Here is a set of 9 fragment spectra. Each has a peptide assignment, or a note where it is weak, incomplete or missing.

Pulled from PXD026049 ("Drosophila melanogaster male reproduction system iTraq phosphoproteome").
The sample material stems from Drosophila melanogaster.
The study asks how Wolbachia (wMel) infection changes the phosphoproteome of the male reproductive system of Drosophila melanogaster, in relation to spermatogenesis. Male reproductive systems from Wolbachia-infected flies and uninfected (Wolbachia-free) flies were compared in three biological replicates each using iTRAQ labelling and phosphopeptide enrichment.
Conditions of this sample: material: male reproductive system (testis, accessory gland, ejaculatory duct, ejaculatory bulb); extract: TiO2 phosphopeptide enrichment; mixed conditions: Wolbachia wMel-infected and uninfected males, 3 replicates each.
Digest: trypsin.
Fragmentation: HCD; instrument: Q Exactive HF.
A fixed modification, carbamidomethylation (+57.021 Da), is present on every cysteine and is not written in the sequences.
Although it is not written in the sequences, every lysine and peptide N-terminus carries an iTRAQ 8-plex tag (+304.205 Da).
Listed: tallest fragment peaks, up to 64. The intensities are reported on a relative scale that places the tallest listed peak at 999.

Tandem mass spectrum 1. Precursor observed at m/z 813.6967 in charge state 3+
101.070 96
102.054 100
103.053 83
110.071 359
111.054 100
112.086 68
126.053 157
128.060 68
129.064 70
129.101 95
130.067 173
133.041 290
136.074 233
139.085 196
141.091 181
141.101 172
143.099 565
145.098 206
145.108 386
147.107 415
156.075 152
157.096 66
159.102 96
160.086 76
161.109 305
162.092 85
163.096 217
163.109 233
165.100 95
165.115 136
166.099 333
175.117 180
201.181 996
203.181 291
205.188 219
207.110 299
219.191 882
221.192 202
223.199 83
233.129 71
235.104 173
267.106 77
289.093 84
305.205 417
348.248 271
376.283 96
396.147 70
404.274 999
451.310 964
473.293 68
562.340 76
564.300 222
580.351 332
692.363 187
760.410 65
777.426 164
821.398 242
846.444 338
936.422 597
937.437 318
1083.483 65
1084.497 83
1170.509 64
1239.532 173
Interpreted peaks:
404.274,b1
451.310,y1
936.422,b5
305.205,intact tag
580.351,y2
133.041,immonium C(cam)
821.398,b4
564.300,b2
692.363,b3
1239.532,b8-H2O
777.426,y4-H3PO4
102.054,immonium E
101.070,immonium Q
376.283,a1
562.340,y2-H2O
1083.483,b6
1170.509,b7
Hits:
  VCQEDFSSFCS(ph)QEK, probability 95%
Elemental formula: C86[13C]14H156N25[15N]2O37PS2 | Explained intensity: 34% | Order not shown by the fragments: S8-Q12

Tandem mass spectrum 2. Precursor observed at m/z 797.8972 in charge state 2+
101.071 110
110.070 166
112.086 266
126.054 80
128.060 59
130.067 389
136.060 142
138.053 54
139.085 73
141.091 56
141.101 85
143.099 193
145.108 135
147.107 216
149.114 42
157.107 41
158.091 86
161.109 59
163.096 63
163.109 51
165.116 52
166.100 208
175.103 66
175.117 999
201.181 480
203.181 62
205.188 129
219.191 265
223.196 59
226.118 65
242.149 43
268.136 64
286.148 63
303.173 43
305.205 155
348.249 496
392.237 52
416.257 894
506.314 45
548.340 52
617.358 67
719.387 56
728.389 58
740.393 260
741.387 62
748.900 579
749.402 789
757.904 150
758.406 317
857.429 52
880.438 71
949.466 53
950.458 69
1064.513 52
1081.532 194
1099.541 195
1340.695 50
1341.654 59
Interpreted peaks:
175.117,y1
416.257,y3
749.402,prec-H3PO4(2+) M+1
748.900,prec-H3PO4(2+)
112.086,immonium R-NH3
1081.532,b7-H3PO4
101.071,immonium Q
158.091,y1-NH3
880.438,y7
617.358,b3-H3PO4
286.148,y2-NH3
949.466,y8-H3PO4
548.340,b2
1064.513,b6
392.237,b1
303.173,y2
157.107,y1-H2O
Hits:
  SRS(ph)FTTDIQR, probability 95%
Elemental formula: C57[13C]7H108N20[15N]O24P | Explained intensity: 45% | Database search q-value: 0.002 | Order not shown by the fragments: F4-T6

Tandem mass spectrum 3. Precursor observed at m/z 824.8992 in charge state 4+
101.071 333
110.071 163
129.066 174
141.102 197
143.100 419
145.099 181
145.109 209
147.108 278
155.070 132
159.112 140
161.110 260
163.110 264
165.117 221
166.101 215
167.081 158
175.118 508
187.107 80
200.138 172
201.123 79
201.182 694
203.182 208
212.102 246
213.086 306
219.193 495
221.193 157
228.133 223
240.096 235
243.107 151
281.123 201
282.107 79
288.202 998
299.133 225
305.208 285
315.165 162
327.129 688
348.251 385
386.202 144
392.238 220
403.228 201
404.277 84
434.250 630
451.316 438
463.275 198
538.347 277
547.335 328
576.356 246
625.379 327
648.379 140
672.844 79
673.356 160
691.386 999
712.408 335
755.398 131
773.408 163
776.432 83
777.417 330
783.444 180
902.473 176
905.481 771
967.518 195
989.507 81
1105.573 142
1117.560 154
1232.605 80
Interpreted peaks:
905.481,b5
327.129,int PDN
434.250,b1
451.316,y1
712.408,y4
101.071,immonium Q
777.417,b4
547.335,b2
625.379,y3
305.208,intact tag
538.347,y2
967.518,y7
783.444,y5
315.165,int NIS
1117.560,b7
386.202,int ASNL
648.379,b3
Hits:
  EITEQPDNISVASNLSCS(ph)PSASSSK, probability 40%
  EITEQPDNIS(ph)VASNLSCSPSASSSK, probability 25%
  EITEQPDNISVASNLS(ph)CSPSASSSK, probability 15%
  EITEQPDNISVAS(ph)NLSCSPSASSSK, probability 15%

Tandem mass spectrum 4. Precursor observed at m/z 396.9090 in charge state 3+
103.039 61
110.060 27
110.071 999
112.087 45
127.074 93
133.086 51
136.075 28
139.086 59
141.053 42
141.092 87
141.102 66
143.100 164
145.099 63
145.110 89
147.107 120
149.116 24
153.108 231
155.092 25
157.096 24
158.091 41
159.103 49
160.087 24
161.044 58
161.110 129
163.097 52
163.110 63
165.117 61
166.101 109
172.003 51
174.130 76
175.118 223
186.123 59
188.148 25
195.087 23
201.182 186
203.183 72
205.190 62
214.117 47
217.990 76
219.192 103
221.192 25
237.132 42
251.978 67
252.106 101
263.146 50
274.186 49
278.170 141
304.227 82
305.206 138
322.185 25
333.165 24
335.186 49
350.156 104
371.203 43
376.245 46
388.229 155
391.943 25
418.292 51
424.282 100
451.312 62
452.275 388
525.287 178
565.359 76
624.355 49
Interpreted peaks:
110.071,immonium H
452.275,b1
175.118,y1
525.287,y4
388.229,y3
424.282,a1
565.359,b2
263.146,y4(2+)
274.186,y2
624.355,y5
112.087,immonium R-NH3
371.203,y3-NH3
158.091,y1-NH3
Hits:
  FLVHNVR, probability 99%
Elemental formula: C48[13C]7H89N16[15N]O12 | Explained intensity: 40% | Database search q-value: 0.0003 | Order not shown by the fragments: none

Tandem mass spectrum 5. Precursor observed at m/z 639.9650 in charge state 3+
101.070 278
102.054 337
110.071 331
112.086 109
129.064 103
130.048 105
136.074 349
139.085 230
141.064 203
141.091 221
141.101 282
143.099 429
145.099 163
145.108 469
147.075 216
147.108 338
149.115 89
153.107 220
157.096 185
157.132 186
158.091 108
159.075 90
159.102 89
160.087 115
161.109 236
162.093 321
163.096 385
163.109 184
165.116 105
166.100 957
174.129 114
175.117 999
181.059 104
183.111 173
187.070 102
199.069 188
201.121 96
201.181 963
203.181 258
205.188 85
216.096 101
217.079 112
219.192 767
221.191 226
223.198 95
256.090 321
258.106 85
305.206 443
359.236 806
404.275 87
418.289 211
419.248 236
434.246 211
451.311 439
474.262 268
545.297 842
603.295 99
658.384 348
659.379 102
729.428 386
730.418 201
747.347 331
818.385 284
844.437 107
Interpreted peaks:
175.117,y1
545.297,y5
359.236,y3
305.206,intact tag
729.428,y7
658.384,y6
747.347,b5-H3PO4
818.385,b6-H3PO4
474.262,y4
419.248,b1
112.086,immonium R-NH3
158.091,y1-NH3
844.437,y8
216.096,int SGA
603.295,b3-H3PO4
258.106,int ADA
Hits:
  NS(ph)DSGAGTDALADALR, probability 75%
  NSDS(ph)GAGTDALADALR, probability 20%

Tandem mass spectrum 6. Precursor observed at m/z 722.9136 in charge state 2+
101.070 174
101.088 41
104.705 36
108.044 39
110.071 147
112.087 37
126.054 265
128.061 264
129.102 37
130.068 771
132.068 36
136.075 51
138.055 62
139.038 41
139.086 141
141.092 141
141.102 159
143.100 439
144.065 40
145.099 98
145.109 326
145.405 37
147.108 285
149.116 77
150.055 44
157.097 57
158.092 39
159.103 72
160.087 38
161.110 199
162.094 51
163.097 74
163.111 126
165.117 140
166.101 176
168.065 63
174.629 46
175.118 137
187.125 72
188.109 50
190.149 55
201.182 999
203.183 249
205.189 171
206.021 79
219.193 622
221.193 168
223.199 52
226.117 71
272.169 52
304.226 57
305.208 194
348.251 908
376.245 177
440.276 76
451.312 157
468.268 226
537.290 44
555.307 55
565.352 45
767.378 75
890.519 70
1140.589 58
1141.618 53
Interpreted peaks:
468.268,b1
305.208,intact tag
451.312,y1
440.276,a1
767.378,b4
890.519,y5
555.307,b2
136.075,immonium Y
565.352,y2
537.290,b2-H2O
Hits:
  YSPDINK, probability 90%
Elemental formula: C51[13C]14H105N15[15N]2O19 | Explained intensity: 10% | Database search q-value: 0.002 | Order not shown by the fragments: P3-D4

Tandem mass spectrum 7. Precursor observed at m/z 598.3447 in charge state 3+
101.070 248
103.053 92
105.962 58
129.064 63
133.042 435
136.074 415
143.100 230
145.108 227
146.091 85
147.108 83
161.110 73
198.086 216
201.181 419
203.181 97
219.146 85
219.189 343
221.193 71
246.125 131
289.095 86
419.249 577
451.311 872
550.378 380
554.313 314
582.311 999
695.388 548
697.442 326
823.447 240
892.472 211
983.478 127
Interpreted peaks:
582.311,b2
451.311,y1
419.249,b1
695.388,b3
133.042,immonium C(cam)
136.074,immonium Y
550.378,y2
697.442,y3
554.313,a2
101.070,immonium Q
823.447,b4
983.478,b5
289.095,int QC
Hits:
  NYIQCIFVK, probability 99%
Elemental formula: C69[13C]14H133N19[15N]2O20S | Explained intensity: 69% | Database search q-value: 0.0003 | Order not shown by the fragments: none

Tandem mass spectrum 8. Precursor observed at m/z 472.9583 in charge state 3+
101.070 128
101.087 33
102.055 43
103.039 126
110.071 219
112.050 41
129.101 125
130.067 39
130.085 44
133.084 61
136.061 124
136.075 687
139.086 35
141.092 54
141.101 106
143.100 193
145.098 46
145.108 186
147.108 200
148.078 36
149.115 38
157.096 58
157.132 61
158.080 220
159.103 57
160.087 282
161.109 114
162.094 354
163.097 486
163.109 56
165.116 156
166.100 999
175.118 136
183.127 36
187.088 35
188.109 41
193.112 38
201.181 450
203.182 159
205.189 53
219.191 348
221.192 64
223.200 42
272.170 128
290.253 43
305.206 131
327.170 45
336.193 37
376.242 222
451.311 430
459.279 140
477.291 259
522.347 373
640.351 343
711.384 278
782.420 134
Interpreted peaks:
136.075,immonium Y
451.311,y1
522.347,y2
640.351,b3
711.384,b4
477.291,b2
376.242,b1
459.279,b2-H2O
782.420,b5
305.206,intact tag
Hits:
  ATYAAIAK, probability 99%
Elemental formula: C51[13C]14H109N15[15N]2O17 | Explained intensity: 32% | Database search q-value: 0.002 | Order not shown by the fragments: none

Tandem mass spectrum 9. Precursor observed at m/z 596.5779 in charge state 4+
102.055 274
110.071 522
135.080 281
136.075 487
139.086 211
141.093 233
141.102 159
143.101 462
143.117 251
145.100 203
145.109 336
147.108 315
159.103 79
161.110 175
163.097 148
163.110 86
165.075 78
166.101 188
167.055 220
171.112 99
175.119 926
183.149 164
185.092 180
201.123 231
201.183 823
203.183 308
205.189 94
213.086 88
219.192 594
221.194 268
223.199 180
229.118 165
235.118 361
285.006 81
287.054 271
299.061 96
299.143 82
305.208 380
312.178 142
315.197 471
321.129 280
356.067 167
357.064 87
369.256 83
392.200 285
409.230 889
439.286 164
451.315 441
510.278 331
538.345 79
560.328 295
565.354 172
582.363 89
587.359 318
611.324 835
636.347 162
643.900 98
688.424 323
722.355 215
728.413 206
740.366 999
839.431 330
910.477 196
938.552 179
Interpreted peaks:
740.366,y6
175.119,y1
409.230,y3
611.324,y5
110.071,immonium H
510.278,y4
839.431,y7
688.424,b9-H3PO4(2+)
392.200,y3-NH3
102.055,immonium E
722.355,y6-H2O
728.413,b9-H2O(2+)
910.477,y8
439.286,b3-H3PO4(2+)
636.347,b7-H2O(2+)
312.178,y2
369.256,b1(2+)
Hits:
  KAS(ph)IGGSIAAVETTPHR, probability 95%
Elemental formula: C86[13C]14H172N29[15N]2O33P | Explained intensity: 38% | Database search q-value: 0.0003 | Order not shown by the fragments: A2-A9